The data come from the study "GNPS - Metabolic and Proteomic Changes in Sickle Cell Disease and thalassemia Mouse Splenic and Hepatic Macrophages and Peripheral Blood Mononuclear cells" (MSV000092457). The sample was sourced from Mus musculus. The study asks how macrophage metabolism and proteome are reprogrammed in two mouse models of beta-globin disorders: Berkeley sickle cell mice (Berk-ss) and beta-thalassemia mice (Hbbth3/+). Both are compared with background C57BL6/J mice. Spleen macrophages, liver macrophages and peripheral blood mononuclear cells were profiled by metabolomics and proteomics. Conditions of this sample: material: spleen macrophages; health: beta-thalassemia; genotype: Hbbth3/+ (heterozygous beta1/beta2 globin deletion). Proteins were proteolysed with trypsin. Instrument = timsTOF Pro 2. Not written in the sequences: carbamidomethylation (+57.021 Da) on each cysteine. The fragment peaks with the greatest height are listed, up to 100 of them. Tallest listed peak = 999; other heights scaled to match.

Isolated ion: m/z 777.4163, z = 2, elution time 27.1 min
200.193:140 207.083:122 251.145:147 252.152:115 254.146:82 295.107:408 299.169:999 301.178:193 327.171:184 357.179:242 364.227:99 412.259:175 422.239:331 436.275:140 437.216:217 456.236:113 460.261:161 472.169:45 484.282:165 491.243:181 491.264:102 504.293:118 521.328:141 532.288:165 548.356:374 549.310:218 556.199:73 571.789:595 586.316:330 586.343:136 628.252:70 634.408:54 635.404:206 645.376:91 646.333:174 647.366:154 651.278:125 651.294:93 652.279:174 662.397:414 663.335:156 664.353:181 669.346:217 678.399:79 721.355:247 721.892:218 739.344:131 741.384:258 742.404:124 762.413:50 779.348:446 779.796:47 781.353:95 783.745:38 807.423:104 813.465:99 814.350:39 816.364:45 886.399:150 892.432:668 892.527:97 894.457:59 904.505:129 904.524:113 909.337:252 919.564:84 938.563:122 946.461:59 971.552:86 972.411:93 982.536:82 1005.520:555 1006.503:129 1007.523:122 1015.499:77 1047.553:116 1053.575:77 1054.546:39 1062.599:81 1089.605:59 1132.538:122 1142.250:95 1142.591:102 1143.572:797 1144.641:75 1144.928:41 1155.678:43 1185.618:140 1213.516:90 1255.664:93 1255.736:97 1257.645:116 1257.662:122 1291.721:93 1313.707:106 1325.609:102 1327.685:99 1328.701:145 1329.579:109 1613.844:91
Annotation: 491.26 y5; 651.29 y6 +C; 779.35 y7 +Q; 892.43 y8 +L; 1005.52 y9 +L; 1142.59 y10 +H; 571.79 y10(2+); 1255.66 y11 +L; 299.17 b3 +NLA; 412.26 b4 +L; 549.31 b5 +H; 662.40 b6 +L; 532.29 b9(2+) +LQC; 645.38 b6-NH3; 634.41 a6
Possible sequences:
- NLALHLLQCSGATR - 99%
Mods: only the fixed ones
Theoretical neutral mass: 1552.8144 Da
Share of listed intensity explained: 29%
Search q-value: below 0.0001
Protein match: B-cell scaffold protein with ankyrin repeats (Bank1, Q80VH0)